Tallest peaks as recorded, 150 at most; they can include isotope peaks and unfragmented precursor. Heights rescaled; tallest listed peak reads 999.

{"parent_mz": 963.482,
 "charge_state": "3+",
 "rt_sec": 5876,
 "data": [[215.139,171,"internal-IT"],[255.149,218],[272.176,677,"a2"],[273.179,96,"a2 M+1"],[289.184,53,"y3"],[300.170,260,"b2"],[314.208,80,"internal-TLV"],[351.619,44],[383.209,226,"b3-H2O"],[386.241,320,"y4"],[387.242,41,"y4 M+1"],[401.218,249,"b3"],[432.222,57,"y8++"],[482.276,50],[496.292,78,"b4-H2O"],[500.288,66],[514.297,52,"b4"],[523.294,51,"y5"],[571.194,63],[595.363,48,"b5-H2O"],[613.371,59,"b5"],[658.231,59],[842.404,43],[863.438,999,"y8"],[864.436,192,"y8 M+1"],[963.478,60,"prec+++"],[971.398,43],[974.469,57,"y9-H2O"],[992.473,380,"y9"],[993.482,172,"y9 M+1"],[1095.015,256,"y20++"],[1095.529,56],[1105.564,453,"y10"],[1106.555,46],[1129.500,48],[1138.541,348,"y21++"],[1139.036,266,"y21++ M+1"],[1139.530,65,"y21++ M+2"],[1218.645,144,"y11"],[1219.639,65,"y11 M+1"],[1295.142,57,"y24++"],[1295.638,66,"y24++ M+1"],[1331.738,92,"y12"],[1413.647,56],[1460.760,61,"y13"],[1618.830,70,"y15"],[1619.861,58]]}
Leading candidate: WITLVSPDDQDGTELLLEPNEHPAAK
Est. probability: 99%
Other possibilities: none found
Mods: none
Molecular formula: C128H198N32O44
Theoretical neutral mass: 2887.4240 Da
Explained intensity: 88%
Cleavages seen: 15 of 25
Source protein: Uncharacterized protein YurT (yurT, O32161)
Protein positions: 39-64
Observed mass: 2887.424 Da
Order not shown by the fragments: W1-I2, P7-D11, G12-T13, P19-E21, A24-K26

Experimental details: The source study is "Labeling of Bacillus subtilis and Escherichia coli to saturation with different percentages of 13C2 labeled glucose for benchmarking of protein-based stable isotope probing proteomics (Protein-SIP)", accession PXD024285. The study covers Escherichia coli and Bacillus subtilis subsp. subtilis 6051-HGW. Experimental condition: strain: ATCC 6051; material: cells; medium: Bacillus minimal medium with glucose; treatment: glucose-2-13C labeling; dose: 0% 13C2 glucose (natural abundance). Digestion was done with trypsin. Mass spectrometer: Q Exactive Plus. Fragmentation method: HCD.